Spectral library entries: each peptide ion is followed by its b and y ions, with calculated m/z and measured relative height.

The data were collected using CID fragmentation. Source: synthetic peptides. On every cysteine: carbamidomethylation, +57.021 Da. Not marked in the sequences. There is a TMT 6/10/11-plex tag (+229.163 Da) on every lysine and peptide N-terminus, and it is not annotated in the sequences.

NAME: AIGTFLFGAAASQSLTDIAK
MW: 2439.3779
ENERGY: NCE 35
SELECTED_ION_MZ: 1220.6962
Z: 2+
peak_mz|RA (%)|ion
376.276|19|y1
414.291|15|b2
447.313|31|y2
471.313|8|b3
560.397|66|y3
572.361|24|b4
675.424|18|y4
719.429|58|b5
776.472|24|y5
804.943|1|y14^2+
832.513|80|b6
889.556|15|y6
976.588|40|y7
979.581|72|b7
985.543|2|y17^2+
1014.054|2|y18^2+
1036.603|42|b8
1070.596|3|y19^2+
1104.646|23|y8
1107.640|67|b9
1178.677|66|b10
1191.678|73|y9
1249.714|48|b11
1262.715|49|y10
1333.752|56|y11
1336.746|20|b12
1404.790|32|y12
1461.811|100|y13
1464.805|15|b13
1551.837|10|b14
1608.879|74|y14
1664.921|11|b15
1721.964|38|y15
1765.969|7|b16
1869.032|17|y16
1880.996|59|b17
1970.080|4|y17
1994.080|14|b18
END

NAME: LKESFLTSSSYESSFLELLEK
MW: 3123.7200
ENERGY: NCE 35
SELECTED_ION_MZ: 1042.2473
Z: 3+
peak_mz|RA (%)|ion
343.254|2|b1
376.276|19|y1
415.281|3|b3^2+
458.797|1|b4^2+
487.310|5|y6^2+
505.318|33|y2
532.331|4|b5^2+
588.873|8|b6^2+
618.402|33|y3
639.397|9|b7^2+
682.913|4|b8^2+
700.512|1|b2
712.398|2|y10^2+
726.429|8|b9^2+
731.486|32|y4
769.945|12|b10^2+
793.929|1|y11^2+
829.555|5|b3
837.445|5|y12^2+
851.477|6|b11^2+
860.529|36|y5
880.961|2|y13^2+
915.998|35|b12^2+
916.587|33|b4
959.514|34|b13^2+
973.613|32|y6
975.001|16|y15^2+
1003.030|13|b14^2+
1031.543|1|y16^2+
1063.655|4|b5
1076.564|28|b15^2+
1120.682|16|y7
1133.106|62|b16^2+
1176.739|5|b6
1197.628|100|b17^2+
1207.714|12|y8
1213.115|2|y19^2+
1254.170|99|b18^2+
1277.787|4|b7
1294.746|20|y9
1310.712|68|b19^2+
1364.819|3|b8
1375.233|57|b20^2+
1391.744|1|y20^2+
1423.788|10|y10
1451.851|2|b9
1538.883|3|b10
1586.852|6|y11
1673.884|3|y12
1701.946|2|b11
1760.916|1|y13
1830.989|3|b12
1847.948|2|y14
1948.995|2|y15
END

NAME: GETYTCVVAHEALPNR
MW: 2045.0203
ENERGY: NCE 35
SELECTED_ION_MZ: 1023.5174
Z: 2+
peak_mz|RA (%)|ion
386.215|33|y3
416.234|26|b2
499.299|21|y4
517.282|21|b3
553.309|4|y10^2+
570.336|60|y5
674.332|14|b10^2+
680.345|26|b4
683.848|2|y12^2+
699.378|33|y6
738.853|57|b11^2+
765.380|5|y13^2+
774.372|70|b12^2+
781.393|25|b5
815.904|3|y14^2+
830.914|25|b13^2+
836.437|51|y7
879.440|3|b14^2+
880.425|5|y15^2+
907.474|100|y8
936.462|12|b15^2+
941.424|43|b6
1006.543|66|y9
1040.492|53|b7
1105.611|30|y10
1139.560|88|b8
1210.598|80|b9
1265.642|37|y11
1347.656|29|b10
1366.690|55|y12
1476.699|46|b11
1529.753|27|y13
1547.736|28|b12
1630.801|34|y14
1660.820|48|b13
1757.873|1|b14
1759.843|4|y15
1871.916|12|b15
END

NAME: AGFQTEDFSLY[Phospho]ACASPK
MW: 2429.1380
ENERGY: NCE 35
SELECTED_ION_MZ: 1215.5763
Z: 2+
peak_mz|RA (%)|ion
358.229|2|b2
376.276|14|y1
473.328|67|y2
505.297|13|b3
560.361|20|y3
609.793|2|y8^2+
631.398|7|y4
633.356|14|b4
726.843|1|y10^2+
734.403|11|b5
791.428|12|y5
862.465|18|y6
863.446|32|b6
899.402|3|y13^2+
963.431|2|y14^2+
978.473|100|b7
1036.966|3|y15^2+
1065.476|2|y16^2+
1105.495|14|y7
1125.541|33|b8
1305.611|19|y9
1325.657|14|b10
1452.680|49|y10
1567.707|11|y11
1568.687|18|b11
1639.724|6|b12
1696.749|1|y12
1797.797|7|y13
1799.755|8|b13
1870.792|6|b14
1925.855|3|y14
1957.824|5|b15
END

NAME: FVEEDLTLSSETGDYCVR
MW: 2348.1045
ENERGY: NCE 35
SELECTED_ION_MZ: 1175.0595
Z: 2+
peak_mz|RA (%)|ion
377.239|13|b1
434.218|3|y3
476.307|14|b2
597.281|84|y4
605.350|19|b3
694.312|2|y12^2+
712.308|3|y5
734.392|17|b4
769.330|7|y6
849.419|100|b5
870.377|27|y7
962.503|27|b6
999.420|7|y8
1063.551|33|b7
1086.452|20|y9
1176.635|3|b8
1263.667|13|b9
1286.568|20|y11
1350.699|2|b10
1387.616|24|y12
1479.742|11|b11
1500.700|57|y13
1580.789|7|b12
1615.727|15|y14
1744.769|12|y15
1752.838|40|b14
1873.812|10|y16
1915.901|3|b15
1972.880|8|y17
END

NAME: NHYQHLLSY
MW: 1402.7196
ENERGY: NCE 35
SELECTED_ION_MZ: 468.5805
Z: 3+
peak_mz|RA (%)|ion
182.081|14|y1
241.140|1|b2^2+
269.113|29|y2
322.671|1|b3^2+
382.197|2|y3
386.701|1|b4^2+
455.230|22|b5^2+
462.235|5|y7^2+
481.272|4|b2
511.772|40|b6^2+
568.314|100|b7^2+
611.830|25|b8^2+
772.394|2|b4
END

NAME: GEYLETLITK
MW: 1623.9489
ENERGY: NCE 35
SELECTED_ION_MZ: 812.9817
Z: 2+
peak_mz|RA (%)|ion
287.192|7|b1
376.276|46|y1
416.234|52|b2
477.323|100|y2
579.298|66|b3
590.407|66|y3
692.382|66|b4
703.492|42|y4
821.424|55|b5
922.472|59|b6
933.582|58|y6
1035.556|69|b7
1046.666|41|y7
1148.640|63|b8
1209.729|40|y8
1249.688|18|b9
1338.772|6|y9
END

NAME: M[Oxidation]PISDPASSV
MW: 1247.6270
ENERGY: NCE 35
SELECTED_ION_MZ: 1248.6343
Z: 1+
peak_mz|RA (%)|ion
377.206|4|b1
460.240|4|y5
587.342|6|b3
674.374|4|b4
789.401|100|b5
872.436|28|y9
957.491|7|b7
1044.523|7|b8
1131.555|7|b9
END

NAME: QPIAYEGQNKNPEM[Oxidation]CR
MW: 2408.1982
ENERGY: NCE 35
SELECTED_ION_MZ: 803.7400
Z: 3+
peak_mz|RA (%)|ion
335.150|4|y2
358.229|39|b1
455.282|1|b2
482.185|6|y3
568.366|6|b3
590.294|1|y7^2+
611.228|1|y4
639.403|12|b4
647.316|4|y8^2+
708.280|38|y5
711.345|2|y9^2+
739.856|35|y10^2+
822.323|4|y6
851.470|40|b11^2+
885.909|5|y12^2+
899.996|2|b12^2+
921.427|11|y13^2+
931.509|24|b6
964.518|39|b13^2+
977.969|4|y14^2+
988.530|2|b7
1026.496|100|y15^2+
1038.035|4|b14^2+
1116.589|5|b8
1118.051|8|b15^2+
1230.632|5|b9
END

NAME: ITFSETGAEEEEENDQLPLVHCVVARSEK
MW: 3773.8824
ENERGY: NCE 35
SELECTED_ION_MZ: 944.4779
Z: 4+
peak_mz|RA (%)|ion
343.254|3|b1
376.276|3|y1
444.302|2|b2
471.933|2|y10^3+
505.318|2|y2
509.627|2|y11^3+
541.978|16|y12^3+
589.332|6|y8^2+
591.370|5|b3
592.350|3|y3
622.359|6|y14^3+
657.861|14|y9^2+
660.701|3|y15^3+
678.402|4|b4
698.716|8|y16^3+
707.395|9|y10^2+
741.730|7|y17^3+
763.937|3|y11^2+
784.744|5|y18^3+
807.445|11|b5
812.464|100|y12^2+
827.758|6|y19^3+
869.006|36|y13^2+
870.773|10|y20^3+
908.493|28|b6
913.787|7|y21^3+
918.557|16|y6
933.035|13|y14^2+
965.514|7|b7
990.549|12|y15^2+
1036.551|18|b8
1047.570|30|y16^2+
1061.854|1|b26^3+
1062.180|3|y26^3+
1090.864|1|b27^3+
1111.203|3|y27^3+
1112.091|18|y17^2+
1133.879|3|b28^3+
1144.886|3|y28^3+
1165.594|19|b9
1176.613|13|y18^2+
1177.656|8|y8
1241.134|7|y19^2+
1294.636|13|b10
1299.624|1|b21^2+
1305.655|5|y20^2+
1370.177|1|y21^2+
1423.679|10|b11
1552.722|6|b12
1681.764|4|b13
1795.807|2|b14
1910.834|2|b15
END

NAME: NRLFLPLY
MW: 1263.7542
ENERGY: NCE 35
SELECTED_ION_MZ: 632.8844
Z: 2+
peak_mz|RA (%)|ion
295.165|4|y2
344.213|2|b1
380.737|10|b4^2+
392.218|20|y3
437.279|29|b5^2+
485.805|77|b6^2+
500.314|4|b2
505.302|5|y4
542.347|100|b7^2+
613.398|3|b3
760.467|13|b4
873.551|56|b5
921.556|6|y7
1083.688|6|b7
END

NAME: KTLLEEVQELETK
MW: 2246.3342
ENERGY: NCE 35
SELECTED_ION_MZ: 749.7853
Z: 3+
peak_mz|RA (%)|ion
344.742|2|b2^2+
376.276|15|y1
401.284|6|b3^2+
457.826|9|b4^2+
477.323|34|y2
488.779|1|y6^2+
522.347|18|b5^2+
586.868|48|b6^2+
587.428|27|b1
606.366|44|y3
636.402|60|b7^2+
700.432|71|b8^2+
719.450|37|y4
723.898|2|y10^2+
764.953|100|b9^2+
801.560|2|b3
821.495|51|b10^2+
830.964|6|y12^2+
848.493|25|y5
886.016|51|b11^2+
914.644|5|b4
936.540|16|b12^2+
976.551|18|y6
1043.687|4|b5
1075.620|5|y7
1172.729|6|b6
1204.662|4|y8
1271.797|9|b7
1333.705|2|y9
1399.856|1|b8
END

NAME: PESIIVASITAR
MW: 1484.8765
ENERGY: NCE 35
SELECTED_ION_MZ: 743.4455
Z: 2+
peak_mz|RA (%)|ion
246.156|5|y2
309.682|2|y6^2+
327.223|2|b1
347.204|4|y3
359.216|2|y7^2+
415.758|2|y8^2+
456.266|61|b2
460.288|5|y4
472.300|16|y9^2+
515.816|11|y10^2+
543.298|50|b3
547.320|20|y5
580.338|5|y11^2+
618.357|33|y6
656.382|72|b4
717.425|49|y7
769.466|100|b5
830.509|75|y8
868.534|60|b6
939.571|49|b7
943.594|34|y9
1026.603|29|b8
1030.625|92|y10
1139.687|3|b9
1159.668|16|y11
1240.735|12|b10
1311.772|26|b11
END